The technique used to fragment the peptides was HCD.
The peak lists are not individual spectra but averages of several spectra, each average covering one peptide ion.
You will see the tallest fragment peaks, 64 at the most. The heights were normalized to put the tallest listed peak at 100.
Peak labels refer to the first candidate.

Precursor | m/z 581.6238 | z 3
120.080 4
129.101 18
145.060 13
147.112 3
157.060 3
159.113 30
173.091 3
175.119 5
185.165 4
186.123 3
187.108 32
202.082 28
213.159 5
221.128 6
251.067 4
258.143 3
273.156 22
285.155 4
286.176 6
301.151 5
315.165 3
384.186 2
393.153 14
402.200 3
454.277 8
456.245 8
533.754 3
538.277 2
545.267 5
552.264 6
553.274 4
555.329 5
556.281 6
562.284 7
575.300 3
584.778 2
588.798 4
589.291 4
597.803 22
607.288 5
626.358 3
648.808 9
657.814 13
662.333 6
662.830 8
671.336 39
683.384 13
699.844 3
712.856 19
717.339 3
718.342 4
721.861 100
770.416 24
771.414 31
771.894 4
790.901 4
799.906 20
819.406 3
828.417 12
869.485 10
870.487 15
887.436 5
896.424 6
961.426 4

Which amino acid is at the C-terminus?
Lysine [K].

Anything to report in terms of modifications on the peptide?
Yes. Modification entry: carbamidomethylation on H13.

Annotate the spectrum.
147.11: y1, 556.28: y4, 896.42: y7, 562.28: y9(2+), 597.80: y10(2+), 721.86: y12(2+), 799.91: y14(2+), 828.42: y15(2+), 145.06: b2, 202.08: b3, 301.15: b4, 402.20: b5, 129.10: y1-18, 258.14: y2-17, 173.09: y3-17(2+), 538.28: y4-18, 553.27: y9-18(2+), 588.80: y10-18(2+), 589.29: y10-17(2+), 662.33: y11-18(2+), 662.83: y11-17(2+), 712.86: y12-18(2+), 790.90: y14-18(2+), 819.41: y15-18(2+), 384.19: b5-18, 273.16: a4, 315.17: GGVT internal, 120.08: imm F

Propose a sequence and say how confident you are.
#1 SGGVTFAARPQDH[Carbamidomethyl]SQK | 90%
#2 SGGVTFAARPQDHSQK[Carbamidomethyl] | 5%